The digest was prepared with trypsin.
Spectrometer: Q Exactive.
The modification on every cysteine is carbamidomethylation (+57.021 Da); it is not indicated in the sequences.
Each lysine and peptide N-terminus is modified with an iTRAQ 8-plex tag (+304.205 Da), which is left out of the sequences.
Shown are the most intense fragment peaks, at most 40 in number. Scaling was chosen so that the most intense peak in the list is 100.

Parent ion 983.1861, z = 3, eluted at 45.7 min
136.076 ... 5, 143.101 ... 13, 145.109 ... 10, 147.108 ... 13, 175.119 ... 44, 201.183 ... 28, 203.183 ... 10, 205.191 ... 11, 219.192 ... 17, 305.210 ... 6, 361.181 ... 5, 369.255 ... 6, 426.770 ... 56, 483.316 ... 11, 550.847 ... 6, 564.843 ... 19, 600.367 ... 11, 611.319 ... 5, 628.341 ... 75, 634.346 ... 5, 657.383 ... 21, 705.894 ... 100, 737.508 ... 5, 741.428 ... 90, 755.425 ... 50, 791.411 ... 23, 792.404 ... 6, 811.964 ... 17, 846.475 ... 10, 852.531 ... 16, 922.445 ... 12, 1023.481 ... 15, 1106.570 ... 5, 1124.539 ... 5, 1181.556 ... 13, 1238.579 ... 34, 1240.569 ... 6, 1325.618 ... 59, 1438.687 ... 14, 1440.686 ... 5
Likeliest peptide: KDLYANN[-17.0265]VLSGGTTMYPGIADR (moderate)
Precursor neutral mass: 2946.536 Da
Ions assigned:
136.076: immonium Y
175.119: y1
305.210: intact tag
361.181: y3
369.255: b1++
426.770: b2++
483.316: b3++
564.843: b4++
600.367: b5++
611.319: y6-NH3
628.341: y6
657.383: b6++
705.894: b7++
737.508: b1
755.425: b8++
791.411: y7
811.964: b9++
846.475: b10-H2O++
852.531: b2
922.445: y8
1023.481: y9
1124.539: y10
1181.556: y11
1238.579: y12
1325.618: y13
1438.687: y14